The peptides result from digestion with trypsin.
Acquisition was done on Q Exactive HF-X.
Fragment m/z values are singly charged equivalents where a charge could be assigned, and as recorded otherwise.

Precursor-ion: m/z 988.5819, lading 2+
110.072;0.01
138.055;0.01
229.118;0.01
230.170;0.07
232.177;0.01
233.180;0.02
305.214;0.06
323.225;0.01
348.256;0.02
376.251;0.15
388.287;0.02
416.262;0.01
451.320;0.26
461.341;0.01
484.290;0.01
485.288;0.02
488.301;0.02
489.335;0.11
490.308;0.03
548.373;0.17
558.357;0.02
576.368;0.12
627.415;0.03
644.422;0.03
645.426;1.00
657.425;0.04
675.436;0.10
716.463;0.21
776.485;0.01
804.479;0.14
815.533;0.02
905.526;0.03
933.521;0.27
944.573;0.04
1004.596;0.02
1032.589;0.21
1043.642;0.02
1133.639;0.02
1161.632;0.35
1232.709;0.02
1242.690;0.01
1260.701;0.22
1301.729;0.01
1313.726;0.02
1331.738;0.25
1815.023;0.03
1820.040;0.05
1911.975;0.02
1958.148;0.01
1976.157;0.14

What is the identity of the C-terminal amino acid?
Lysine (K)

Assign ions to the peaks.
451.320 → y(1) +K[TMTpro]
548.373 → y(2) +P
645.426 → y(3) +P
716.463 → y(4) +A
815.533 → y(5) +V
944.573 → y(6) +E
1043.642 → y(7) +V
1301.729 → y(9) +EE
376.251 → b(1) +[TMTpro]-A
489.335 → b(2) +L
576.368 → b(3) +S
675.436 → b(4) +V
804.479 → b(5) +E
933.521 → b(6) +E
1032.589 → b(7) +V
1161.632 → b(8) +E
1260.701 → b(9) +V
1331.738 → b(10) +A
627.415 → y(3)-H2O
558.357 → b(3)-H2O
657.425 → b(4)-H2O
1242.690 → b(9)-H2O
1313.726 → b(10)-H2O
348.256 → a(1)
461.341 → a(2)
776.485 → a(5)
905.526 → a(6)
1004.596 → a(7)
1133.639 → a(8)
1232.709 → a(9)
1976.157 → prec
229.118 → internal VE
305.214 → cleaved tag

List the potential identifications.
[TMTpro]-ALSVEEVEVAPPK[TMTpro]
How sure: 99%

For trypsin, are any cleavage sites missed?
No site was missed.

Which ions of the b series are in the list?
b1, b2, b3, b4, b5, b6, b7, b8, b9 and b10.

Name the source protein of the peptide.
Alcohol dehydrogenase 1-like (LOC103067257, A0A9F5MWZ9), residues 21 to 33.